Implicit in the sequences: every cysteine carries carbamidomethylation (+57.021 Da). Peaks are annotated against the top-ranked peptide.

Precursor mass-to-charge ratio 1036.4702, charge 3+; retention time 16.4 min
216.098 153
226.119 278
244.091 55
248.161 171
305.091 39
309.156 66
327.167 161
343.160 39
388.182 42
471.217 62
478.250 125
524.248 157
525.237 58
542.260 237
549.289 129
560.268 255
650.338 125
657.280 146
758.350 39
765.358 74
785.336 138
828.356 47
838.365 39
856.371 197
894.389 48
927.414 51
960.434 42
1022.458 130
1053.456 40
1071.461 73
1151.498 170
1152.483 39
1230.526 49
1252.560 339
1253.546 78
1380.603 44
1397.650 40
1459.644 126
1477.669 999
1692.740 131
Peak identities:
internal SQ 216.098
internal QP 226.119
internal QD 244.091
y_2 248.161
internal PTQ-18 309.156
internal PTQ 327.167
b_4-18 343.160
internal ATSQ 388.182
b_5-18 471.217
y_4 478.250
b_6-18 542.260
y_5 549.289
b_6 560.268
y_6 650.338
internal PTQSQD 657.280
y_7 765.358
y_15-17^2+ 838.365
y_8 894.389
y_9 1022.458
y_10 1151.498
y_11 1252.560
y_12 1380.603
b_14-18 1397.650
y_13-18 1459.644
y_13 1477.669
y_15 1692.740
Rank 1: TATSQAPTQSQDQASQPQTEQEDTATETK [0.90]
Backbone bonds with an ion: 13 of 28
Organism: Sordaria macrospora
Stretches of unproven order: T1-A6, P7-A14, S15-Q16, T26-E27, T28-K29

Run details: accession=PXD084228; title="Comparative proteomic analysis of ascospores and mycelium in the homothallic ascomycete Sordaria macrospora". Sample: Sordaria macrospora. The protein sample was treated with trypsin for digestion. Fragmentation by HCD; spectra measured on Q Exactive HF.